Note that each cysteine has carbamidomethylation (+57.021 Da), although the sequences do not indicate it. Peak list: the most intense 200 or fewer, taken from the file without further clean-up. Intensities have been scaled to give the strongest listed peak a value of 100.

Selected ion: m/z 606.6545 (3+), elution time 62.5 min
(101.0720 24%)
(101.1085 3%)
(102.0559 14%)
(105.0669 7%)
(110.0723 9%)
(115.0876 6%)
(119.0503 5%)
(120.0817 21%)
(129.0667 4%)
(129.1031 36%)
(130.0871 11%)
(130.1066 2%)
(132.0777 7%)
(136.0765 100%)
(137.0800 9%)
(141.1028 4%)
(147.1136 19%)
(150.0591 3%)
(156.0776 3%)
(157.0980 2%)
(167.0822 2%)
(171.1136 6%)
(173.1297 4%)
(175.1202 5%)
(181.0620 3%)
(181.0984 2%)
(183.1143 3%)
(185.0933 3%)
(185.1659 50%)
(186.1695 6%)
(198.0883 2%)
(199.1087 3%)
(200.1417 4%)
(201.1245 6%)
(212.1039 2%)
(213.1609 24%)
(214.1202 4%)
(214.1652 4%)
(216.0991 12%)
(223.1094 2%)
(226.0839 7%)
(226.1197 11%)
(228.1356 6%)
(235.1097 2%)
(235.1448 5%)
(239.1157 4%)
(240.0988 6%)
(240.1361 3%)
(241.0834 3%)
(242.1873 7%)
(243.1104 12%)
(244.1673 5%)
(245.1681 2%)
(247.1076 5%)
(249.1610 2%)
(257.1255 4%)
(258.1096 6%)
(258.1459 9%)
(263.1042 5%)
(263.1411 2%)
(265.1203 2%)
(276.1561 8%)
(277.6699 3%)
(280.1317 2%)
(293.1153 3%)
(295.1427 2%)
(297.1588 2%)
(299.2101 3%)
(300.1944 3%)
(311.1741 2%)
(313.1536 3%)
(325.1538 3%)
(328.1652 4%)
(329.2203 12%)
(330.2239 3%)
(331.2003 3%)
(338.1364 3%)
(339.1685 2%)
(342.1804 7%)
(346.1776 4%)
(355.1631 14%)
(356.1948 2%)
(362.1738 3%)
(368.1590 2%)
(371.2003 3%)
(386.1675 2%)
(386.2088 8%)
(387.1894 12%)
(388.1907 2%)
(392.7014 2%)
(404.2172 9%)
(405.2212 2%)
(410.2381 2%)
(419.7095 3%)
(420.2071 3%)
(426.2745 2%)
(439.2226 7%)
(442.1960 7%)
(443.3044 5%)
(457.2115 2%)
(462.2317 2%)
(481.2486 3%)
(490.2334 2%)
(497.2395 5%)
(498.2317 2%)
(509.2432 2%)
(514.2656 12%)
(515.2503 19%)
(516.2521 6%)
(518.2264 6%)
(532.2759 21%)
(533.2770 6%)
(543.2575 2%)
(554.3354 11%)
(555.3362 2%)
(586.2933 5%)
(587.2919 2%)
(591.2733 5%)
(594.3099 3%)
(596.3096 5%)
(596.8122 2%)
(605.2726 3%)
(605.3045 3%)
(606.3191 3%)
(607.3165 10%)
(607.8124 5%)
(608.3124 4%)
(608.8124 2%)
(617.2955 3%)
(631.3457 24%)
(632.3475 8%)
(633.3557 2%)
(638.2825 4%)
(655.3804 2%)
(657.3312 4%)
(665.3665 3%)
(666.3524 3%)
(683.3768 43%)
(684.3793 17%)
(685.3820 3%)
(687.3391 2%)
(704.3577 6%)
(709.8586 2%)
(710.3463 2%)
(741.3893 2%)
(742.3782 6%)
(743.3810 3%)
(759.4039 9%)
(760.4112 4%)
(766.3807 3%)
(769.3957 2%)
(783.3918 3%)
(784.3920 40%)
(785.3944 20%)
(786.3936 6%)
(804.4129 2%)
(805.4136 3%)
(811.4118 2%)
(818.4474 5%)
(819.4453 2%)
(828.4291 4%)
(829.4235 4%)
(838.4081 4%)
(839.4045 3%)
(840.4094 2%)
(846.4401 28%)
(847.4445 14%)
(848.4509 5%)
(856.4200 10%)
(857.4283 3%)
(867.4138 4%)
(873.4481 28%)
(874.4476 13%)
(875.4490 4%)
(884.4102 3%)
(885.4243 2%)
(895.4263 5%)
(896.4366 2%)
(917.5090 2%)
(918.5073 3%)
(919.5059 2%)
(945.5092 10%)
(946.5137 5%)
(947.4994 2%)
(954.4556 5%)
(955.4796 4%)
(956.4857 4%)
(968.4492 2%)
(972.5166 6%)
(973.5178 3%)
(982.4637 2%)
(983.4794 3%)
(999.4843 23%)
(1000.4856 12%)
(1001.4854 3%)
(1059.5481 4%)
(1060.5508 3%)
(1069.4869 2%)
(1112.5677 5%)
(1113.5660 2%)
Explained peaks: 147.11 [y1 +K] | 276.16 [y2 +E] | 404.22 [y3 +Q] | 532.28 [y4 +Q] | 631.35 [y5 +V] | 759.40 [y6 +Q] | 873.45 [y7 +N] | 972.52 [y8 +V] | 242.19 [b2 +KL] | 329.22 [b3 +S] | 426.27 [b4 +P] | 554.34 [b5 +Q] | 277.67 [b5^2+] | 683.38 [b6 +E] | 846.44 [b7 +Y] | 945.51 [b8 +V] | 1059.55 [b9 +N] | 594.31 [b10^2+ +Q] | 129.10 [y1-H2O] | 130.09 [y1-NH3] | 258.15 [y2-H2O] | 386.21 [y3-H2O] | 387.19 [y3-NH3] | 514.27 [y4-H2O] | 515.25 [y4-NH3] | 741.39 [y6-H2O] | 742.38 [y6-NH3] | 371.20 [y6-H2O^2+] | 856.42 [y7-NH3] | 665.37 [b6-H2O] | 666.35 [b6-NH3] | 828.43 [b7-H2O] | 101.11 [a1] | 655.38 [a6] | 818.45 [a7] | 917.51 [a8] | 157.10 [internal SP-CO] | 167.08 [internal SP-H2O] | 173.13 [internal LS-CO] | 183.11 [internal LS-H2O] | 185.09 [internal SP] | 200.14 [internal QV-CO] | 201.12 [internal LS] | 214.12 [internal VN] | 226.12 [internal PQ] | 228.14 [internal QV] | 235.14 [internal YV-CO] | 240.10 [internal QE-H2O] | 243.11 [internal NQ] | 257.13 [internal QQ] | 258.11 [internal QE] | 263.14 [internal YV] | 265.12 [internal EY-CO] | 293.12 [internal EY] | 295.14 [internal SPQ-H2O] | 313.15 [internal SPQ] | 342.18 [internal VNQ] | 355.16 [internal PQE] | 356.19 [internal QVQ] | 368.16 [internal QQE-H2O] | 386.17 [internal QQE] | 442.20 [internal SPQE] | 518.23 [internal PQEY] | 617.30 [internal PQEYV] | 101.07 [imm. Q] | 102.06 [imm. E] | 136.08 [imm. Y] | 130.11 [y1-H2O 13C] | 137.08 [imm. Y 13C] | 330.22 [b3 13C] | 388.19 [y3-NH3 13C] | 405.22 [y3 13C] | 516.25 [y4-NH3 13C] | 533.28 [y4 13C] | 555.34 [b5 13C] | 632.35 [y5 13C] | 633.36 [y5 13C2] | 684.38 [b6 13C] | 685.38 [b6 13C2] | 743.38 [y6-NH3 13C] | 760.41 [y6 13C] | 819.45 [a7 13C] | 847.44 [b7 13C] | 848.45 [b7 13C2] | 857.43 [y7-NH3 13C] | 874.45 [y7 13C] | 875.45 [y7 13C2] | 946.51 [b8 13C] | 973.52 [y8 13C] | 1060.55 [b9 13C]
Call: KLSPQEYVNQVQQEK [99%]
Formula: C79H128N22O27
Explained intensity: 59%
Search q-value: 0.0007
Source protein: Small ribosomal subunit protein uS10m (RSM10, Q5ADT9)
Location: 17-31
Protein's organism: Candida albicans
Observed mass: 1816.942 Da
Cleavage: one end was not made by the enzyme

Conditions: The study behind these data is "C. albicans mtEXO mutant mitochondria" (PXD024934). In terms of species, the sample is from Candida albicans. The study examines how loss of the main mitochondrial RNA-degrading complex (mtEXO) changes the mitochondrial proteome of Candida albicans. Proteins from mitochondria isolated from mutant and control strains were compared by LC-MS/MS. Sample details: material: isolated mitochondria; extract: FASP trypsin digest. Digestion: trypsin. Note that the data were acquired on LTQ Orbitrap Elite with HCD fragmentation.